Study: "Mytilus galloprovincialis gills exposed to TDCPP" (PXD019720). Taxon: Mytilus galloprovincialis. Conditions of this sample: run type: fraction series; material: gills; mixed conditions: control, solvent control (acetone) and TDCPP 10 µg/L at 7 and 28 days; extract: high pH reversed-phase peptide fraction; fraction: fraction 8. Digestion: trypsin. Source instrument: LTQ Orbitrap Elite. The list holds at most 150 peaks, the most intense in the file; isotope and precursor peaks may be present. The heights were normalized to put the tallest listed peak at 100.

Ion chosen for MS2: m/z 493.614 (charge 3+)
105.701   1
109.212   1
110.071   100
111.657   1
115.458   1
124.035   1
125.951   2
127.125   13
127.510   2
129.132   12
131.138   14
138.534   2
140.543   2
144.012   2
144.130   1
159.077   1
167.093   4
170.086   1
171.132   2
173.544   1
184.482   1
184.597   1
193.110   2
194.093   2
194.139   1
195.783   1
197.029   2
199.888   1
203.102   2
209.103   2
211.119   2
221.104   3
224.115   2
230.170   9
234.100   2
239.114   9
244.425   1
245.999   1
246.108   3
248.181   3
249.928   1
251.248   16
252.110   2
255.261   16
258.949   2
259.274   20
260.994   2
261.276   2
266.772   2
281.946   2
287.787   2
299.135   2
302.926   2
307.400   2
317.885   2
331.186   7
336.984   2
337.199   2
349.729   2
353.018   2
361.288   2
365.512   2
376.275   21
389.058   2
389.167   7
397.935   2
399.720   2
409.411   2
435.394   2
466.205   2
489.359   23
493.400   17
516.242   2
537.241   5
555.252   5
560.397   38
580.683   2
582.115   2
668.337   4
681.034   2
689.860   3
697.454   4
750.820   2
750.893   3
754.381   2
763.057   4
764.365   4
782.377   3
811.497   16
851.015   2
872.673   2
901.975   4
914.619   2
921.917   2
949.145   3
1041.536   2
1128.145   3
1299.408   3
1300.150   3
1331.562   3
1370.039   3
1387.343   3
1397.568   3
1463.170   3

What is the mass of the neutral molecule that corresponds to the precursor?
The neutral mass is 1477.820 Da, from (m/z − 1.00728) × 3.

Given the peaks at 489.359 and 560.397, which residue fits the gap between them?
Observed 71.038, residue mass 71.037, matched to alanine (A).

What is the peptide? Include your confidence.
1) HTTGSALGGHAIK(tmt): confident

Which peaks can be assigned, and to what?
y1 376.275
y2 489.359
y3 560.397
y4 697.454
y6 811.497
b2 239.114
b6 555.252
b7 668.337
b9 782.377
b2-H2O 221.104
b5-H2O 466.205
b6-H2O 537.241
b9-H2O 764.365
a2 211.119
a9 754.381
internal-TG 159.077
internal-TT 203.102
internal-HA 209.103
internal-TGS 246.108
internal-GGH 252.110
imm. H 110.071
cleaved tag 230.170
reporter ion 127.125
reporter ion 129.132
reporter ion 131.138